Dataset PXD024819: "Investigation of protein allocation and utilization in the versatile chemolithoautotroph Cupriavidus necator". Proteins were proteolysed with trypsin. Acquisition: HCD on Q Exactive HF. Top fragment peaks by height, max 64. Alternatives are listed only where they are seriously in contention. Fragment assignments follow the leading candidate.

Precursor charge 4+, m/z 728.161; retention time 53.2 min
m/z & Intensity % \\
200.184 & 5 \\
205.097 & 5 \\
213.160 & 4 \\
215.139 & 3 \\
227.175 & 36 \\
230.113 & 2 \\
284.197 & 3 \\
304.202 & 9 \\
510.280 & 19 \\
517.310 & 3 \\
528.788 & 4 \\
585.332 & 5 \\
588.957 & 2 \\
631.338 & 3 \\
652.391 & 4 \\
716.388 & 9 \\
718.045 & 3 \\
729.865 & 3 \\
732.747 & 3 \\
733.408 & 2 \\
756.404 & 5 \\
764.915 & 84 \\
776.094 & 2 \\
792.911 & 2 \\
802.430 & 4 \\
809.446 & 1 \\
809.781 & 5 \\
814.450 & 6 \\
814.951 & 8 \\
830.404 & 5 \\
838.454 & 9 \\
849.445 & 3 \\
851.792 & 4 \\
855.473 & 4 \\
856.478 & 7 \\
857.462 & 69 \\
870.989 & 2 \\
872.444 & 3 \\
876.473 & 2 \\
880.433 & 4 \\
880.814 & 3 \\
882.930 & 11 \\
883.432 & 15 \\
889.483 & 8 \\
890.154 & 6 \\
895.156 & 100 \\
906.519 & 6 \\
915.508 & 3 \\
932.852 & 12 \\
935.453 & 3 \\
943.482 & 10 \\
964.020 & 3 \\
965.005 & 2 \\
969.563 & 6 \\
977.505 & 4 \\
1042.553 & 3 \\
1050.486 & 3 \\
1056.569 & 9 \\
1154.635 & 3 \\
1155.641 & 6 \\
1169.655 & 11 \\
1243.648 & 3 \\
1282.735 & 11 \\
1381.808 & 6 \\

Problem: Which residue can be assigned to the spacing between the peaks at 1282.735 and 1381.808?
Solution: It works out to 99.073, which fits valine (V) (residue mass 99.068).

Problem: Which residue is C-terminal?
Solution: Arginine (R).

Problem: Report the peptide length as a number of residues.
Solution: Residue count: 26.

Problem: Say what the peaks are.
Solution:
517.31  y4
977.51  y8
631.34  y10^2
716.39  y12^2
764.92  y13^2
510.28  y13^3
814.45  y14^2
870.99  y15^2
906.52  y16^2
964.02  y17^2
732.75  y19^3
809.45  y21^3
838.45  y22^3
857.46  y23^3
895.16  y24^3
932.85  y25^3
227.18  b2
1169.66  b11
585.33  b11^2
1282.74  b12
1381.81  b13
1243.65  y10-H2O
756.40  y13-NH3^2
1154.64  y20-NH3^2
213.16  internal LV
215.14  internal TL
230.11  internal QT
284.20  internal LIG
814.95  y14^2 isotope

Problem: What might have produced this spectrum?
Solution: LLIGSTERLDALVPGLQRPSFEQTLR, probability 99%

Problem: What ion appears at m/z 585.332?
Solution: The peak at m/z 585.332 is the ion b11^2, which here means the first 11 residues (LLIGSTERLDA), charge 2+.